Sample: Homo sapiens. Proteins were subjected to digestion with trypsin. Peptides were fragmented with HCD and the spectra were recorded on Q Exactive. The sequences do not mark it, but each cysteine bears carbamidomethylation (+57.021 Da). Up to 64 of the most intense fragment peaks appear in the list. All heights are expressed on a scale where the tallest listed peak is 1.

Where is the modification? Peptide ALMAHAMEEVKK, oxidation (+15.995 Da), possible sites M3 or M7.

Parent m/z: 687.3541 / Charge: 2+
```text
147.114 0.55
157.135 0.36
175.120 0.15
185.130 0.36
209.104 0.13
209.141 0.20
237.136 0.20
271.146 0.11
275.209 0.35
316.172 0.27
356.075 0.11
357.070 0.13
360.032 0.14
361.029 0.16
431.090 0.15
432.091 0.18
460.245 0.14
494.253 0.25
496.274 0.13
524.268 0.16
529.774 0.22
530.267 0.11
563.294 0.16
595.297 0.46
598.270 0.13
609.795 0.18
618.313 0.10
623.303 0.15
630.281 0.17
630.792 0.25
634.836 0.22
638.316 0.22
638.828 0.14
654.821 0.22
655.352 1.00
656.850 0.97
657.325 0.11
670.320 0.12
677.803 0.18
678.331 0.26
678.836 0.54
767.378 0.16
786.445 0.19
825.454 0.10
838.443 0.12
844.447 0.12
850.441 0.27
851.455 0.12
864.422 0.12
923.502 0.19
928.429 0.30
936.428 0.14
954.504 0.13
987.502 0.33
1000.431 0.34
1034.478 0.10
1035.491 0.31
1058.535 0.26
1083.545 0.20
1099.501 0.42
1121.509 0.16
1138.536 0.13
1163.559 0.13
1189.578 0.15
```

The modification sits at M7, so the peptide is ALMAHAM[Oxidation]EEVKK. There is a fit between b3 at 316.172, y7 at 850.441 and y8 at 987.502 and M7, and none between b3 at 316.172, y7 at 850.441 and y8 at 987.502 and M3.

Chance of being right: 99%
Marked peaks:
147.114: y1
157.135: a2
185.130: b2
275.209: y2
316.172: b3
494.253: y8++
496.274: a5
524.268: b5
529.774: y9++
655.352: prec-CH4SO++
678.836: prec-NH3++
786.445: y7-CH4SO
850.441: y7
923.502: y8-CH4SO
936.428: b9-CH4SO
987.502: y8
1000.431: b9
1058.535: y9
1099.501: b10
1189.578: y10